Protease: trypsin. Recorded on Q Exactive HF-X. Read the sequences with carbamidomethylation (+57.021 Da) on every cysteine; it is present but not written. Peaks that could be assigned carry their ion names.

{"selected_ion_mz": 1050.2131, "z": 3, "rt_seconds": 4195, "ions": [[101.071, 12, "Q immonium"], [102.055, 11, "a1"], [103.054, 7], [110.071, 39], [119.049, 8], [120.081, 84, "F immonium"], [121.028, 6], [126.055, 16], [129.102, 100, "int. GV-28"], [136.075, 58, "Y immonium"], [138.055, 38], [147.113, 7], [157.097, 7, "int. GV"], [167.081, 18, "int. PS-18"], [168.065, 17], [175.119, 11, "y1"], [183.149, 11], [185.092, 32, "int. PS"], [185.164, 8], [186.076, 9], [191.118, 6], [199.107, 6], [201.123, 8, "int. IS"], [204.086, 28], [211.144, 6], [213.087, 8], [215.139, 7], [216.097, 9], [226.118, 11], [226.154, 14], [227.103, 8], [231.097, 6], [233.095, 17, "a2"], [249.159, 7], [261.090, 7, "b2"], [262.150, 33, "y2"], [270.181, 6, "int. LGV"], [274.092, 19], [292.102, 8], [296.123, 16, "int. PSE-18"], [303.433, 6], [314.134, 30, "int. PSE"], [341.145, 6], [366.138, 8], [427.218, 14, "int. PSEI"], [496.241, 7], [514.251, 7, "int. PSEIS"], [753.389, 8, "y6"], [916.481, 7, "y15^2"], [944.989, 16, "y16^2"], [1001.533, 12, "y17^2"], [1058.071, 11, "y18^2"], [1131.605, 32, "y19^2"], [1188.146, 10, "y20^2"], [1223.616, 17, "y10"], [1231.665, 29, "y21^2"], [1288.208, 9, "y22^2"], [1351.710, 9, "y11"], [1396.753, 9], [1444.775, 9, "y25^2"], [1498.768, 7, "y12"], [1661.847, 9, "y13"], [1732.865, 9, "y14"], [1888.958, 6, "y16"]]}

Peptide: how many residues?
Peptide length = 27 residues.

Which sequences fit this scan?
EMPSEISIFLLGVAYFKGQWVTKFDSR
Estimated probability: 99%

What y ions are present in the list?
y1, y2, y6, y10, y11, y12, y13, y14, y15, y16, y17, y18, y19, y20, y21, y22 and y25.